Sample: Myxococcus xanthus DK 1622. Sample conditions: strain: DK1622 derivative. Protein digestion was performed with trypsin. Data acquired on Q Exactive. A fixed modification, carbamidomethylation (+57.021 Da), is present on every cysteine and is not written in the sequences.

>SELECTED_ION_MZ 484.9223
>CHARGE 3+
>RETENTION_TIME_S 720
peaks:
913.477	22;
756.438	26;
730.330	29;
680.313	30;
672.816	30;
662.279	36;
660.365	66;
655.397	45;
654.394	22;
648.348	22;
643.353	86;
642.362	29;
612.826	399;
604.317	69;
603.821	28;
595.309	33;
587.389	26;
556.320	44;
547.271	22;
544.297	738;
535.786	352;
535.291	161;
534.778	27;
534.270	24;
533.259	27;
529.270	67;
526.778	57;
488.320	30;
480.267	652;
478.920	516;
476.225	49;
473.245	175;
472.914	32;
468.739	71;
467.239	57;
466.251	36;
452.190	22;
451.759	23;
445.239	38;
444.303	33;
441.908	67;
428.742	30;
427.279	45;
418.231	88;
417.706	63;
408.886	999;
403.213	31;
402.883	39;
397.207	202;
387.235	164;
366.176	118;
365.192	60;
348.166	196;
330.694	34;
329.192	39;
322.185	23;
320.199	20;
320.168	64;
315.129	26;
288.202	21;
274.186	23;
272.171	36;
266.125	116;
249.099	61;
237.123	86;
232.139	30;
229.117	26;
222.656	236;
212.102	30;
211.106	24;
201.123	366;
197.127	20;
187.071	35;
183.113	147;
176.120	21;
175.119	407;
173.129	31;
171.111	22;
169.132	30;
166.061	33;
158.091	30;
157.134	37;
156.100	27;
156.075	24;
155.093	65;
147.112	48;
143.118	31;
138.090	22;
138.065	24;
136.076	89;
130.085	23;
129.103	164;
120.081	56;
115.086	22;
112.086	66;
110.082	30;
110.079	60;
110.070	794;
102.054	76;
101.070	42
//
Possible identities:
1. EVHQGELSELRR (confidence 99%)
Formula: C60H101N21O21 | Theoretical neutral mass: 1451.7481 Da | Explained intensity: 71% | Bond coverage: 9 of 11 | From protein: Na(+)/H(+) antiporter NhaA 2 (nhaA2, Q1CZI3) | Taxon: Myxococcus xanthus | Observed mass: 1451.745 Da | Residues the ladder does not order: S8-E9, L10-R11
Peak assignments:
101.070 → immonium Q
102.054 → a1
110.070 → immonium H
112.086 → immonium R-NH3
158.091 → y1-NH3
175.119 → y1
187.071 → internal GE
201.123 → a2
211.106 → b2-H2O
222.656 → y3++
229.117 → b2
266.125 → internal HQ
315.129 → internal QGE
330.694 → y5++
348.166 → b3-H2O
365.192 → internal VHQ
366.176 → b3
387.235 → y6++
408.886 → y10+++
427.279 → y3-NH3
441.908 → y11+++
444.303 → y3
451.759 → y7++
452.190 → internal HQGE
476.225 → b4-H2O
478.920 → precursor-H2O+++
480.267 → y8++
535.291 → y9-H2O++
535.786 → y9-NH3++
544.297 → y9++
556.320 → y4-NH3
603.821 → y10-H2O++
604.317 → y10-NH3++
612.826 → y10++
642.362 → y5-H2O
643.353 → y5-NH3
756.438 → y6-NH3